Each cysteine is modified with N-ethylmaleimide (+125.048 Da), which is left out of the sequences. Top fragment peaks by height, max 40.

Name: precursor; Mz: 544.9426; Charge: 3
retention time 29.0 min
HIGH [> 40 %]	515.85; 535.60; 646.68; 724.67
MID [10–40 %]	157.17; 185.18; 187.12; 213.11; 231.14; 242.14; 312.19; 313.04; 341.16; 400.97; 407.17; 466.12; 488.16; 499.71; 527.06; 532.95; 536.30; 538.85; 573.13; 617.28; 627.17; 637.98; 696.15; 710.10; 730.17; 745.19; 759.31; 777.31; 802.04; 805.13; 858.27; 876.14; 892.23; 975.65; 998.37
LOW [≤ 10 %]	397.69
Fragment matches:
- y6, 627.17
- y8(2+), 407.17
- y10, 998.37
- y10(2+), 499.71
- y11(2+), 573.13
- y12(2+), 646.68
- y14(2+), 724.67
- y15(3+), 515.85
- b2, 185.18
- b3, 242.14
- b4, 341.16
- b5, 488.16
- y2-NH3, 231.14
- y12-H2O(2+), 637.98
- b6-H2O, 617.28
- a2, 157.17
- p-H2O(3+), 538.85
Candidates, best first:
1. SPGVFFGQSVHANGTK	fairly high
Monoisotopic mass: 1631.8056 Da; Precursor error: +0.2 ppm; Bond coverage: 8 of 15; Neutral mass: 1631.806 Da

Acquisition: Proteins were digested with trypsin. MS instrument: Orbitrap Fusion Lumos | fragmentation: HCD. Fragments were measured at unit resolution, so match them within 0.5 m/z.